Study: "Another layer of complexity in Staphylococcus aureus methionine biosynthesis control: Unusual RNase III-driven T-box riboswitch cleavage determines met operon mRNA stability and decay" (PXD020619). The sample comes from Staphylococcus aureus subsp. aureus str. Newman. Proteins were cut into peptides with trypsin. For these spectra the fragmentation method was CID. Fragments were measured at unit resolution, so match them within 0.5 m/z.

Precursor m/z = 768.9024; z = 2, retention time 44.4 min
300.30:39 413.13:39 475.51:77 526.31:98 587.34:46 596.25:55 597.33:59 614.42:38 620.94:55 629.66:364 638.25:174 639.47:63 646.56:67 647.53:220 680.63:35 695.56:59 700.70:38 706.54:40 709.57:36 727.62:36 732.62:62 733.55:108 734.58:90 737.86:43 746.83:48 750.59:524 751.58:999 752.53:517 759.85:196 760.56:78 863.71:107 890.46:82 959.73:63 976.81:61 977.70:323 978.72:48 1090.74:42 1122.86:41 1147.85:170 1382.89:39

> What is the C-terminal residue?
Lysine [K].

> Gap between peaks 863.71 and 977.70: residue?
gap=113.99; residue=asparagine (N); residue mass=114.04

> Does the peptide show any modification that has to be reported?
Yes, the following: a heavy SILAC label on K13 and a heavy SILAC label on K14.

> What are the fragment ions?
475.51 y4 | 647.53 y6 +GD | 863.71 y8 +TD | 977.70 y9 +N | 1090.74 y10 +I | 1147.85 y11 +G | 638.25 y12(2+) +Q | 695.56 y13(2+) +N | 890.46 b8 | 1382.89 b13 | 959.73 y9-18 | 646.56 a6 | 629.66 y12-18(2+) or y6-18 | 759.85 precursor-18(2+) | 978.72 y9 isotope

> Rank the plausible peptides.
FNQGINTDGDALK[+8.0142]K[+8.0142] [0.99]

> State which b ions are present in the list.
b8 and b13.

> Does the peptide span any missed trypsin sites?
None present.

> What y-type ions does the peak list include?
y4, y6, y8, y9, y10, y11, y12 and y13.

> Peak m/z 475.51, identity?
m/z 475.51 is due to y4, that is, the last 4 residues (ALKK), charge 1+.